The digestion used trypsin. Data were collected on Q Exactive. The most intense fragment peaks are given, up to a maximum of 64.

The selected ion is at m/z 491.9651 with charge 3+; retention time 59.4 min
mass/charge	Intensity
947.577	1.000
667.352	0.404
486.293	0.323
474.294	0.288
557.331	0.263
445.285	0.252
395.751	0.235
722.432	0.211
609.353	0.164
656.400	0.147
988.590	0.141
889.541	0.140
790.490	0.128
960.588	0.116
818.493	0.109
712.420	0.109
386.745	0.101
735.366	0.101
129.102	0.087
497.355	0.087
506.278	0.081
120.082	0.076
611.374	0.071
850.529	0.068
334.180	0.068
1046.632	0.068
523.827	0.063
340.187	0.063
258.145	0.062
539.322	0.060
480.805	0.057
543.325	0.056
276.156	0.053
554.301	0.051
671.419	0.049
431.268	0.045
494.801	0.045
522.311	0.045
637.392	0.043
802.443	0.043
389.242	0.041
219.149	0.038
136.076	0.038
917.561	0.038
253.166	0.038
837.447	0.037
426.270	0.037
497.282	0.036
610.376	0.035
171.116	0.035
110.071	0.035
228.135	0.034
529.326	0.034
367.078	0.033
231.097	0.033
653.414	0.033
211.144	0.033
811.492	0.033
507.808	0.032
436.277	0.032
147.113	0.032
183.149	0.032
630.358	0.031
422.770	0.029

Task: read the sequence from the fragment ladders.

Taking the precursor at m/z 491.9651 with its charge of 3+, we get a neutral mass of 1472.873 Da.

y-ion series, C-terminus onward, starting at 19.018 (water plus a proton):
y1 147.113: +128.095 = K
y2 276.156: +129.043 = E
y3 389.242: +113.086 = L/I
y4 486.293: +97.051 = P
y5 557.331: +71.038 = A
y6 656.400: +99.069 = V
The last y ion falls 817.48 short of MH+, which corresponds to a stretch that the mass alone does not identify

b ions, from the N-terminus, starting at a proton (1.007):
b 497.355: +496.348 = a stretch that the mass alone does not identify
b 671.419: +174.064 = possibly A + C, or S + S
b 818.493: +147.074 = F
b 917.561: +99.068 = V
b 988.590: +71.029 = A

Partial sequence: (496.348 Da)(174.064 Da)FVAPLEK. Read L as L or I.

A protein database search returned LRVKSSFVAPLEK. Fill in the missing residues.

LRVK weighs 496.349, for the gap of 496.348.
SS weighs 174.064, for the gap of 174.064.
Calculated mass 1472.871 Da; observed 1472.873 Da.

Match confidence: 0.99
Fragment annotation: immonium F (120.082), y1-18 (129.102), y1 (147.113), b2-17 (253.166), y2-18 (258.145), y2 (276.156), int PLE (340.187), y3 (389.242), y4 (486.293), b9(2+) (494.801), b4 (497.355), y5-18 (539.322), b10(2+) (543.325), y5 (557.331), b6-18 (653.414), y6 (656.400), b6 (671.419), a7 (790.490), b7 (818.493), b8 (917.561), b9 (988.590)